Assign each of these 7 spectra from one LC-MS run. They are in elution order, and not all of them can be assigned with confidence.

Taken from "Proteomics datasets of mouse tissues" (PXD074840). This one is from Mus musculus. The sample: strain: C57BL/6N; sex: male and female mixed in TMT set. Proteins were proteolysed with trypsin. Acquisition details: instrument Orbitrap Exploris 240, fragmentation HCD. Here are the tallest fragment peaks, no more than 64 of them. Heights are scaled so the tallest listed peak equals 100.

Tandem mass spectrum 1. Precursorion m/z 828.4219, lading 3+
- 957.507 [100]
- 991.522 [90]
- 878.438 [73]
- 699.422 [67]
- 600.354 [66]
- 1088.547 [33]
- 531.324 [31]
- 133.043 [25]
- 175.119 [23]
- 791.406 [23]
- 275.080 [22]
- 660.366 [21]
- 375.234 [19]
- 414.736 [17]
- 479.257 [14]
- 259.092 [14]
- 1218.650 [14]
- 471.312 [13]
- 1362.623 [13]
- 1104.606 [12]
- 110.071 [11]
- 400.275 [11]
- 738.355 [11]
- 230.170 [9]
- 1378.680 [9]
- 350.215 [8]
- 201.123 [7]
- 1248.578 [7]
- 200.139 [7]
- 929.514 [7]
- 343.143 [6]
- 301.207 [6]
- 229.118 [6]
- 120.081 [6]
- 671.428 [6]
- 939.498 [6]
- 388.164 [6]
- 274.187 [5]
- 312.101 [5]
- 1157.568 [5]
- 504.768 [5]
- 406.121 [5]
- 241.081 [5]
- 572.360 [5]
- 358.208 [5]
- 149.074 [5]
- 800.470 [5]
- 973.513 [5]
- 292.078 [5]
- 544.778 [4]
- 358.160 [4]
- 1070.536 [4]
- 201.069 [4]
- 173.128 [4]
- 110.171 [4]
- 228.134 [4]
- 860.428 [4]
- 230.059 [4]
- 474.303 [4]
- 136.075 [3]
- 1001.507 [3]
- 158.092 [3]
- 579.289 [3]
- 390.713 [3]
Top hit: (+229.16)-AVAEVEEM(+15.99)C(+57.02)NILSMEGVTVR via the M+1 peak (confidence 90%)
Backbone bonds with an ion: 18 of 19
Species: Mus musculus
Fragment annotation: 133.043 is imm. C(cam) | 158.092 is y1-NH3 | 173.128 is LS-CO internal | 175.119 is y1 | 200.139 is NI-CO internal | 201.123 is LS internal | 228.134 is NI internal | 229.118 is EV internal | 230.170 is tag ion | 241.081 is EE-H2O internal | 259.092 is EE internal | 274.187 is y2 | 275.080 is C(+57.02)N internal | 301.207 is b1 | 358.160 is EVE internal | 358.208 is y3-NH3 | 375.234 is y3 | 388.164 is C(+57.02)NI internal | 400.275 is b2 | 471.312 is b3 | 474.303 is y4 | 531.324 is y5 | 572.360 is a4 | 600.354 is b4 | 660.366 is y6 | 671.428 is a5 | 699.422 is b5 | 791.406 is y7 | 860.428 is y8-H2O | 878.438 is y8 | 929.514 is a7 | 939.498 is b7-H2O | 957.507 is b7 | 973.513 is y9-H2O | 991.522 is y9 | 1104.606 is y10 | 1218.650 is y11 | 1378.680 is y12

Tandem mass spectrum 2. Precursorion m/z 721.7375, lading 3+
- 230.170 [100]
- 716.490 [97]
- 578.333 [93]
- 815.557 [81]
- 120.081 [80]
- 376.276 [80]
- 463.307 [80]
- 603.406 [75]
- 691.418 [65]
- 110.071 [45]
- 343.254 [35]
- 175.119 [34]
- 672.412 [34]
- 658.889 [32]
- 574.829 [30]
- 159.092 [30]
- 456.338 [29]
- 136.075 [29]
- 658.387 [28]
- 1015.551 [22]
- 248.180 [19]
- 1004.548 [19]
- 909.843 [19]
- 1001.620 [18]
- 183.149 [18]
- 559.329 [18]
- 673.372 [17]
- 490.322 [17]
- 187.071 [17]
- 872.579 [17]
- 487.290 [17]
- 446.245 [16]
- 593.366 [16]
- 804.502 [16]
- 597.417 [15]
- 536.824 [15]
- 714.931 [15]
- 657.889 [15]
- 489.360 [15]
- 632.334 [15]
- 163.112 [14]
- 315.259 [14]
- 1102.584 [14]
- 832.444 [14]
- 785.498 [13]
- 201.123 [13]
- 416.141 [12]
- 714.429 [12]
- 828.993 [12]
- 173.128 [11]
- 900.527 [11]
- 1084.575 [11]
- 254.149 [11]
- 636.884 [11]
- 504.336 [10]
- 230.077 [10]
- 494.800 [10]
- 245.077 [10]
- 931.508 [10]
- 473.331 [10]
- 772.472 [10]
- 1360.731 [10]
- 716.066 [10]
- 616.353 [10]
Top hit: (+229.16)-TDLLLDDSLVSLFGNRR (confidence 99%)
Backbone bonds with an ion: 8 of 16
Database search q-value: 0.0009
Species: Mus musculus
Peptide ends: one end was not made by the enzyme
Fragment annotation: 120.081 is imm. F | 175.119 is y1 | 230.170 is tag ion | 446.245 is b2 | 559.329 is b3 | 574.829 is y10++ | 672.412 is b4 | 716.066 is parent-NH3+++ | 785.498 is b5 | 832.444 is y7-NH3 | 900.527 is b6 | 931.508 is y8-NH3 | 1015.551 is b7 | 1084.575 is b8-H2O | 1102.584 is b8

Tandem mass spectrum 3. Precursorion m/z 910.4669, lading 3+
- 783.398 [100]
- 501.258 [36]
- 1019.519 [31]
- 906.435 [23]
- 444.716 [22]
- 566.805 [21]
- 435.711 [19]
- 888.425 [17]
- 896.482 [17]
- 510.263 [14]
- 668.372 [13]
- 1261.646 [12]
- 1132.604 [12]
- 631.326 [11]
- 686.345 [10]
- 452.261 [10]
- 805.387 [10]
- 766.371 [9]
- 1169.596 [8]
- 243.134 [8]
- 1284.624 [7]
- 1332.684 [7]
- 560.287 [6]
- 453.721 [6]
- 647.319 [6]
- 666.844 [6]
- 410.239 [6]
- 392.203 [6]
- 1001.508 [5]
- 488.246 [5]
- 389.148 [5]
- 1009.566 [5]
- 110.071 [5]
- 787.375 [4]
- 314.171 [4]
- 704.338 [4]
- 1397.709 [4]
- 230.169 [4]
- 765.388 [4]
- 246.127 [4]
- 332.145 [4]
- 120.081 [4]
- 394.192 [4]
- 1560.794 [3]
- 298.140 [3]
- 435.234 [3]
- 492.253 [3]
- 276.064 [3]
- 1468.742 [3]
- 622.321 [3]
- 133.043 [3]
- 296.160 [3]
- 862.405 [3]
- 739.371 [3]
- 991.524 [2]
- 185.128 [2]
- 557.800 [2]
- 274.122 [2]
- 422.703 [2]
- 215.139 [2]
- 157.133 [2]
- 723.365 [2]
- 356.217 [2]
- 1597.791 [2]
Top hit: (+229.16)-DGSASGTTLLEALDC(+57.02)ILPPTRPTD (confidence 99%)
Backbone bonds with an ion: 17 of 23
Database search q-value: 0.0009
Species: Mus musculus
Peptide ends: one end was not made by the enzyme
Fragment annotation: 133.043 is imm. C(cam) | 157.133 is AL-CO internal | 185.128 is AL internal | 215.139 is TL internal | 230.169 is tag ion | 243.134 is LE internal | 246.127 is C(+57.02)I-CO internal | 274.122 is C(+57.02)I internal | 276.064 is DC(+57.02) internal | 296.160 is PPT internal | 314.171 is LEA internal | 332.145 is y3 | 356.217 is LLE internal | 389.148 is LDC(+57.02) internal | 392.203 is y7++ | 452.261 is PPTR internal | 488.246 is y4 | 560.287 is b4 | 647.319 is b5 | 686.345 is y6 | 704.338 is b6 | 765.388 is y7-H2O | 766.371 is y7-NH3 | 783.398 is y7 | 787.375 is b7-H2O | 805.387 is b7 | 888.425 is b8-H2O | 896.482 is y8 | 906.435 is b8 | 991.524 is a9 | 1001.508 is b9-H2O | 1009.566 is y9 | 1019.519 is b9 | 1132.604 is b10 | 1169.596 is y10 | 1261.646 is b11 | 1284.624 is y11 | 1332.684 is b12 | 1397.709 is y12 | 1468.742 is y13 | 1560.794 is b14 | 1597.791 is y14

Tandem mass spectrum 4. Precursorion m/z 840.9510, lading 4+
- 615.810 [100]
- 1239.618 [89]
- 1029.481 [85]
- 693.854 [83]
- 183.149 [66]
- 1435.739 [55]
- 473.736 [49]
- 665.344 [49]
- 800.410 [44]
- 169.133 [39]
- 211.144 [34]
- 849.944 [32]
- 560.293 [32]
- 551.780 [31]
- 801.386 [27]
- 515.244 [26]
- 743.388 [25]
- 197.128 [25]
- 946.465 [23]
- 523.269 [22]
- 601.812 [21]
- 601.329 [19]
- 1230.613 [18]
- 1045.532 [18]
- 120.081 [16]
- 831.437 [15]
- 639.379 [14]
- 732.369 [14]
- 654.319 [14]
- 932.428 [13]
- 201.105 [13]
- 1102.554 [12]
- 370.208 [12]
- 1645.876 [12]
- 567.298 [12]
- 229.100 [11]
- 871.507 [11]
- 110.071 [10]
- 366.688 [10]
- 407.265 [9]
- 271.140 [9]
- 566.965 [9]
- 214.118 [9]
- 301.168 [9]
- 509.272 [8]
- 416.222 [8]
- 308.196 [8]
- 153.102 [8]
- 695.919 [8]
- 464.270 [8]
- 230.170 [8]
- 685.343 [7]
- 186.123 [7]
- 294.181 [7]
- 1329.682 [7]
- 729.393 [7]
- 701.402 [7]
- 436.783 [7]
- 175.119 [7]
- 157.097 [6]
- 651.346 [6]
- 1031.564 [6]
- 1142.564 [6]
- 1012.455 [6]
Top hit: (+229.16)-YAHMVDVGQVGVNVP(+15.99)IPVPLPMFSFTGSR via the M+1 peak (confidence 90%)
Backbone bonds with an ion: 21 of 28
Species: Mus musculus
Fragment annotation: 110.071 is imm. H | 120.081 is imm. F | 157.097 is VG internal | 169.133 is PV-CO internal | 175.119 is y1 | 183.149 is IP-CO internal | 186.123 is VN-CO internal | 197.128 is PV internal | 201.105 is PM-CO internal | 211.144 is IP internal | 214.118 is VN internal | 229.100 is PM internal | 230.170 is tag ion | 271.140 is GVN internal | 294.181 is PVP internal | 301.168 is b3++ | 308.196 is PLP internal | 366.688 is b4++ | 370.208 is VGVN internal | 407.265 is IPVP internal | 416.222 is b5++ | 464.270 is b2 | 473.736 is b6++ | 515.244 is y9++ | 523.269 is b7++ | 551.780 is b8++ | 601.329 is b3 | 615.810 is b9++ | 654.319 is y6 | 665.344 is b10++ | 685.343 is b11-NH3++ | 693.854 is b11++ | 732.369 is b4 | 743.388 is b12++ | 800.410 is b13++ | 801.386 is y7 | 831.437 is b5 | 849.944 is b14++ | 932.428 is y8 | 946.465 is b6 | 1012.455 is y9-NH3 | 1029.481 is y9 | 1045.532 is b7 | 1102.554 is b8 | 1142.564 is y10 | 1230.613 is b9 | 1239.618 is y11 | 1329.682 is b10 | 1435.739 is y13

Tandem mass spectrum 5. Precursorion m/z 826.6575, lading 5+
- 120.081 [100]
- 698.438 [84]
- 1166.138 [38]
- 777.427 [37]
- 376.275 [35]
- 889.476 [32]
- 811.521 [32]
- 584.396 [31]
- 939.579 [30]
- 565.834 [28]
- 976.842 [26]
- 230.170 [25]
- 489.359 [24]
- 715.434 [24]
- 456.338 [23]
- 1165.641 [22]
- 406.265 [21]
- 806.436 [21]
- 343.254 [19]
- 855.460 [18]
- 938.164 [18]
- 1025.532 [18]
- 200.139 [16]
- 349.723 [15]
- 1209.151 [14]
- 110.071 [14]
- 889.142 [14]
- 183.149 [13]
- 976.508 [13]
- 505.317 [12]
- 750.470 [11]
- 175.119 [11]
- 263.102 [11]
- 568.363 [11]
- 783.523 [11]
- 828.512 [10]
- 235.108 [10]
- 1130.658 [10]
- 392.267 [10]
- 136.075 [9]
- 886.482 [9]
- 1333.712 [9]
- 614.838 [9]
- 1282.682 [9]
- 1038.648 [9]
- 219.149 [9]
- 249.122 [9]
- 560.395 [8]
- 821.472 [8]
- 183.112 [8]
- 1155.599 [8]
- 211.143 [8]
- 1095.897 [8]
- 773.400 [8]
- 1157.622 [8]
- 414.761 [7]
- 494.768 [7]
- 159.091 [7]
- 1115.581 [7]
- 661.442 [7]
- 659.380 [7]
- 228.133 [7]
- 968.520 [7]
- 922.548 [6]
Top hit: (+229.16)-ILQNIQVFDFTFSPEEM(+15.99)K(+229.16)QLDALNK(+229.16)NWR via the M+1 peak (confidence 85%) / anything else (confidence 15%)
Backbone bonds with an ion: 10 of 27
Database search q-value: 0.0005
Species: Mus musculus
Fragment annotation: 120.081 is imm. F | 159.091 is imm. W | 175.119 is y1 | 230.170 is tag ion | 343.254 is b1 | 456.338 is b2 | 565.834 is y7++ | 584.396 is b3 | 614.838 is y8-NH3++ | 698.438 is b4 | 783.523 is a5 | 811.521 is b5 | 922.548 is y11++ | 939.579 is b6 | 1038.648 is b7 | 1130.658 is y7

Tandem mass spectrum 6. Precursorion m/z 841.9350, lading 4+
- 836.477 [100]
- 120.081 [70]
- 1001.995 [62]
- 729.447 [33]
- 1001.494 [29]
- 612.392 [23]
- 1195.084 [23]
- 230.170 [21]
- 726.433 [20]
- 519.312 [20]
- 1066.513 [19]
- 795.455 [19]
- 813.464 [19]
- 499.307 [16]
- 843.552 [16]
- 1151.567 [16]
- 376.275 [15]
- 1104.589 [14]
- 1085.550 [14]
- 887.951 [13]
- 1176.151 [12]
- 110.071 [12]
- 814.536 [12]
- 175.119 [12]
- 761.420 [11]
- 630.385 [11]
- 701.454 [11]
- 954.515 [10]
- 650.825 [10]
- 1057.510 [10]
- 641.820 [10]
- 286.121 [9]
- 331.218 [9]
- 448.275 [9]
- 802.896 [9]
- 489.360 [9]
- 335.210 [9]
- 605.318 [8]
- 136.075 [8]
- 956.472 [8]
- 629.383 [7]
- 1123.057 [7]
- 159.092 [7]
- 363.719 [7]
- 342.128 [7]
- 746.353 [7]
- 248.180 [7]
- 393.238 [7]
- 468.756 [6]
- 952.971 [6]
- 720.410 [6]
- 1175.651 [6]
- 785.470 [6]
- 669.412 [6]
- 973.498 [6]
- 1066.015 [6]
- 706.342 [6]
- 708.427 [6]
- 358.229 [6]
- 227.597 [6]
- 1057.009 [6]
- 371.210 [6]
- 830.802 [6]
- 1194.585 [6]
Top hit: (+229.16)-TPALGGSFSGLEPM(+15.99)GLLWAMEPDRPFWR via the M+1 peak (confidence 45%) / (+229.16)-TPALGGSFSGLEPMGLLWAM(+15.99)EPDRPFWR via the M+1 peak (confidence 35%) / (+229.16)-TPALGGSFSGLEP(+15.99)MGLLWAMEPDRPFWR via the M+1 peak (confidence 5%)
Fragment annotation under the best match: 120.081 is imm. F | 159.092 is imm. W | 175.119 is y1 | 230.170 is tag ion | 331.218 is b1 | 342.128 is EPD internal | 371.210 is LWA internal | 499.307 is b3 | 605.318 is y4 | 612.392 is b4 | 669.412 is b5 | 708.427 is b6-H2O | 726.433 is b6 | 761.420 is y5 | 785.470 is a7 | 795.455 is b7-H2O | 813.464 is b7 | 956.472 is y7-NH3 | 973.498 is y7 | 1104.589 is b10

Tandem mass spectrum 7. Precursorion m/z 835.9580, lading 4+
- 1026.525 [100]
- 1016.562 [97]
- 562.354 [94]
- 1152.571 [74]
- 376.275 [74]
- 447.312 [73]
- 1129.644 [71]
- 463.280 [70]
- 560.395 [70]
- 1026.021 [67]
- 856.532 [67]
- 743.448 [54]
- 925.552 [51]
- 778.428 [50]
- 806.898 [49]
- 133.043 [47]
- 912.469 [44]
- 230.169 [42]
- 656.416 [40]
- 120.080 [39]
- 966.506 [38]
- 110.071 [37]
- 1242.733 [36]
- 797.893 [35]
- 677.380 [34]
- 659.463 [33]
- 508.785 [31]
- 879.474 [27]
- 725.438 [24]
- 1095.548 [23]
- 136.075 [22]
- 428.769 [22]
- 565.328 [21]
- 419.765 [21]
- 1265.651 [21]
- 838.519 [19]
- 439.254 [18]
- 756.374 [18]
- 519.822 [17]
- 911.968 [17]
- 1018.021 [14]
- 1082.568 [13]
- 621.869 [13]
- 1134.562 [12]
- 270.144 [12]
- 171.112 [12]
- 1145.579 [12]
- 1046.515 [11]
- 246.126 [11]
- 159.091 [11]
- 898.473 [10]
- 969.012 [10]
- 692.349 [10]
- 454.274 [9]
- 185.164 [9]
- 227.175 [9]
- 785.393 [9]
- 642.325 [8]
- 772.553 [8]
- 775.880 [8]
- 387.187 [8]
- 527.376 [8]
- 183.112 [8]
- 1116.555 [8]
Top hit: (+229.16)-AAYSFYNVHTQTPLLDLMSDALVLAK(+229.16) via the M+1 peak (confidence 99%)
Backbone bonds with an ion: 13 of 25
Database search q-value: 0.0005
Species: Mus musculus
Fragment annotation: 110.071 is imm. H | 120.080 is imm. F | 136.075 is imm. Y | 230.169 is tag ion | 376.275 is y1 | 387.187 is SDAL internal | 439.254 is PLLD internal | 447.312 is y2 | 560.395 is y3 | 659.463 is y4 | 692.349 is b10++ | 756.374 is b11++ | 772.553 is y5 | 797.893 is b12-H2O++ | 806.898 is b12++ | 911.968 is b14++ | 912.469 is b14++ 13C | 1026.021 is b16++ | 1026.525 is b16++ 13C | 1046.515 is b7 | 1082.568 is b17++ | 1145.579 is b8